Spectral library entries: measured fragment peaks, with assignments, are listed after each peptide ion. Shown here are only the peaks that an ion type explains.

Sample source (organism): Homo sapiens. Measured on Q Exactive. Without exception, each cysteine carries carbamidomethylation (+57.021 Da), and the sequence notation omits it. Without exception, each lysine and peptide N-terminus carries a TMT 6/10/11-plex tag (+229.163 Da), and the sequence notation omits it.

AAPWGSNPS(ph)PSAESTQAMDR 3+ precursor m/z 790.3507
101.07/0.08 <imm. Q>
102.06/0.14 <imm. E>
159.09/0.08 <imm. W>
175.12/0.65 <y1>
230.17/1.00 <tag ion>
273.21/0.10 <a1>
290.15/0.08 <y2>
301.21/0.27 <b1>
344.25/0.15 <a2>
372.24/0.66 <b2>
492.22/0.12 <y4>
620.29/0.09 <y5>
627.38/0.08 <a4>
655.38/0.11 <b4>
712.40/0.15 <b5>
721.33/0.08 <y6>
799.43/0.09 <b6>
808.36/0.26 <y7>
913.47/0.20 <b7>
937.40/0.10 <y8>
1008.44/0.09 <y9>
1095.47/0.10 <y10>
1192.52/0.10 <y11>
Confidence: 98%

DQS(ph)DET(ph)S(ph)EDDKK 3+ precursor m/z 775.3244
102.06/0.03 <imm. E>
230.17/1.00 <tag ion>
317.20/0.10 <a1>
345.20/0.33 <b1>
367.27/0.22 <y2^2+>
376.28/0.32 <y1>
424.78/0.14 <y3^2+>
445.26/0.02 <a2>
473.26/0.09 <b2>
542.28/0.10 <b3-98>
546.82/0.03 <y5^2+>
581.33/0.07 <y6-98^2+>
657.30/0.29 <b4-98>
733.53/0.06 <y2>
755.28/0.03 <b4>
786.35/0.04 <b5-98>
Confidence: 99%

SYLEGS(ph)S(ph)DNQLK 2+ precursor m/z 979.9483
102.06/0.05 <imm. E>
136.08/0.04 <imm. Y>
230.17/1.00 <tag ion>
289.21/0.07 <a1>
317.20/0.31 <b1>
359.25/0.02 <y1-17>
376.28/0.70 <y1>
452.27/0.13 <a2>
462.25/0.04 <b2-18>
480.27/0.27 <b2>
489.36/0.17 <y2>
565.35/0.08 <a3>
593.35/0.23 <b3>
617.42/0.05 <y3>
694.40/0.05 <a4>
722.39/0.20 <b4>
731.46/0.20 <y4>
779.41/0.08 <b5>
Confidence: 99%